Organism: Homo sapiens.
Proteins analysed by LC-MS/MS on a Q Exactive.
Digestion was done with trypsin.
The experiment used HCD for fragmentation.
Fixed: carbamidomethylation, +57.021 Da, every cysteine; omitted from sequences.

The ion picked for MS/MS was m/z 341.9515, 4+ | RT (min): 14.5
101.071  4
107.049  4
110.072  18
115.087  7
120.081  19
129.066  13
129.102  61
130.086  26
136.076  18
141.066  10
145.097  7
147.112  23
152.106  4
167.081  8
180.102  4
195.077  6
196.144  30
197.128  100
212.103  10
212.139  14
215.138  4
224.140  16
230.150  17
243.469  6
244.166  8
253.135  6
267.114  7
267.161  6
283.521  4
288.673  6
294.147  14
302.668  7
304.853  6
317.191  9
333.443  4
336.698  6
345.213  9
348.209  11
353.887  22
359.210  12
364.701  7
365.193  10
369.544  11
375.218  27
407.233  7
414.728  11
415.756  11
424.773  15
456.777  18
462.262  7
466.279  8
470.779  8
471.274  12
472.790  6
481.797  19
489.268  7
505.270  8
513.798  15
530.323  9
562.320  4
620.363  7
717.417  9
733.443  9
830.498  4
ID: QLPNHRVLIM[Oxidation]K
Probability correct: 99%
PTMs: oxidation on M10 | Theoretical neutral mass: 1363.7758 Da | Bond coverage: 6 of 10 | Species: Homo sapiens
Fragment matches: 147.112 = y1 | 294.147 = y2 | 407.233 = y3 | 456.777 = y7(2+) | 304.853 = y7(3+) | 513.798 = y8(2+) | 562.320 = y9(2+) | 375.218 = y9(3+) | 129.102 = y1-H2O | 130.086 = y1-NH3 | 230.150 = y2-CH4SO | 424.773 = y7-CH4SO(2+) | 481.797 = y8-CH4SO(2+) | 530.323 = y9-CH4SO(2+) | 224.140 = b2-H2O | 364.701 = b6-H2O(2+) | 365.193 = b6-NH3(2+) | 414.728 = b7-NH3(2+) | 470.779 = b8-H2O(2+) | 471.274 = b8-NH3(2+) | 101.071 = a1 | 717.417 = int. PNHRVL | 110.072 = H immonium